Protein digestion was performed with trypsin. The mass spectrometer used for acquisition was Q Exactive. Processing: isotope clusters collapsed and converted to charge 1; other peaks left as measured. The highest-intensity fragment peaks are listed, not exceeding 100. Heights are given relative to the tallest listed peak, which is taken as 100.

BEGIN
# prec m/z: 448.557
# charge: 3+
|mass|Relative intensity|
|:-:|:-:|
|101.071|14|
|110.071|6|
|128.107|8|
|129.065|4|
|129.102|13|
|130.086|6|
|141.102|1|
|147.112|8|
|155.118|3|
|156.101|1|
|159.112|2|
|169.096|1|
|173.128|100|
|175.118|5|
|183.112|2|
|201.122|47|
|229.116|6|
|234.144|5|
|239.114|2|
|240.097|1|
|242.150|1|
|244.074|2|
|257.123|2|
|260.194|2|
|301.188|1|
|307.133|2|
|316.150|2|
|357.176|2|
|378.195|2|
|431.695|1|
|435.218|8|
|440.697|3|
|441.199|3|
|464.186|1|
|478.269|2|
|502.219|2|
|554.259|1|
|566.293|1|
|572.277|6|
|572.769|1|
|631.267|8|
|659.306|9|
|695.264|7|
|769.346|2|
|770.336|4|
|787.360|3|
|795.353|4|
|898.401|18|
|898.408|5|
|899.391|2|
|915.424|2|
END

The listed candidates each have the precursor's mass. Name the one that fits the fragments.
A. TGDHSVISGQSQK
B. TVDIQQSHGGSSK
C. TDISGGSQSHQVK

It's B: TVDIQQSHGGSSK. Matches among the b and y ions: 1 for A, 10 for B and 1 for C.

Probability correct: 99%
Peaks accounted for: 147.112 = y1 | 234.144 = y2 | 378.195 = y4 | 435.218 = y5 | 572.277 = y6 | 659.306 = y7 | 787.360 = y8 | 915.424 = y9 | 201.122 = b2 | 316.150 = b3 | 129.102 = y1-H2O | 130.086 = y1-NH3 | 770.336 = y8-NH3 | 898.401 = y9-NH3 | 183.112 = b2-H2O | 173.128 = a2 | 229.116 = internal DI | 242.150 = internal IQ | 257.123 = internal QQ | 357.176 = internal DIQ | 101.071 = imm Q | 110.071 = imm H